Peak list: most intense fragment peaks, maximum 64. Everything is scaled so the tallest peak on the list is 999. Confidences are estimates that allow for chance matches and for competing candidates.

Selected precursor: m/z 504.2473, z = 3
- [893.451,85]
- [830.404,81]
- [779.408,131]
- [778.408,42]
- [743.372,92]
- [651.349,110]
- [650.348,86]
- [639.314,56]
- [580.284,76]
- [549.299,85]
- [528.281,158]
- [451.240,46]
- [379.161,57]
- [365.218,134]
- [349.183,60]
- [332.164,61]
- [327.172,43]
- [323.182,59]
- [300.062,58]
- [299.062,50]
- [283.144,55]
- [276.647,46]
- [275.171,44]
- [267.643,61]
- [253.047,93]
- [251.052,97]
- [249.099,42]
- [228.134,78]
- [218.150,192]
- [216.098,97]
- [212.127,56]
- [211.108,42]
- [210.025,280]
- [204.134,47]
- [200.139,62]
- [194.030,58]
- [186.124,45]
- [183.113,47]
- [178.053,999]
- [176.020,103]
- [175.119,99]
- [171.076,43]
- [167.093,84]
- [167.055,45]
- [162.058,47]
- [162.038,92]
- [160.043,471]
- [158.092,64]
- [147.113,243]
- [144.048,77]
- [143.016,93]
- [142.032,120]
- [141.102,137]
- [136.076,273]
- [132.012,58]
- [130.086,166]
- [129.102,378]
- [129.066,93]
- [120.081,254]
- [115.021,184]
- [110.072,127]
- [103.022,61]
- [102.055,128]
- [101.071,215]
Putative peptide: [Carbamidomethyl]-KHGAETSSQYFAK [possible, 55%] / KH[Carbamidomethyl]GAETSSQYFAK [unlikely, 25%] / K[Carbamidomethyl]HGAETSSQYFAK [unlikely, 10%]
The site of the modification is ambiguous.
Peaks accounted for (best match):
- [893.451,85] ?
- [830.404,81] y7
- [779.408,131] ?
- [778.408,42] ?
- [743.372,92] y6
- [651.349,110] ?
- [650.348,86] ?
- [639.314,56] y5-NH3
- [580.284,76] b5
- [549.299,85] ?
- [528.281,158] y4
- [451.240,46] b4
- [379.161,57] int. SQY
- [365.218,134] y3
- [349.183,60] ?
- [332.164,61] b6-H2O++
- [327.172,43] ?
- [323.182,59] b2
- [300.062,58] ?
- [299.062,50] ?
- [283.144,55] ?
- [276.647,46] ?
- [275.171,44] ?
- [267.643,61] ?
- [253.047,93] ?
- [251.052,97] ?
- [249.099,42] ?
- [228.134,78] ?
- [218.150,192] y2
- [216.098,97] ?
- [212.127,56] ?
- [211.108,42] ?
- [210.025,280] ?
- [204.134,47] ?
- [200.139,62] y2-H2O
- [194.030,58] ?
- [186.124,45] b1
- [183.113,47] y3++
- [178.053,999] ?
- [176.020,103] ?
- [175.119,99] ?
- [171.076,43] ?
- [167.093,84] ?
- [167.055,45] ?
- [162.058,47] ?
- [162.038,92] ?
- [160.043,471] ?
- [158.092,64] ?
- [147.113,243] y1
- [144.048,77] ?
- [143.016,93] ?
- [142.032,120] ?
- [141.102,137] ?
- [136.076,273] imm Y
- [132.012,58] ?
- [130.086,166] y1-NH3
- [129.102,378] y1-H2O
- [129.066,93] ?
- [120.081,254] imm F
- [115.021,184] ?
- [110.072,127] imm H
- [103.022,61] ?
- [102.055,128] imm E
- [101.071,215] imm Q

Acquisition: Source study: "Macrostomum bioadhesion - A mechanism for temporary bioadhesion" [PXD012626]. The specimen is from Macrostomum lignano. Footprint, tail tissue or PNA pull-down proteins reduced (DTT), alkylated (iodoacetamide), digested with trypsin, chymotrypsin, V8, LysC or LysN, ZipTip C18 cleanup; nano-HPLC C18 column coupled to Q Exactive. Sample details: strain: DV1; material: adhesive footprints. Enzyme: trypsin. The instrument in this experiment was Q Exactive; ions were fragmented by HCD.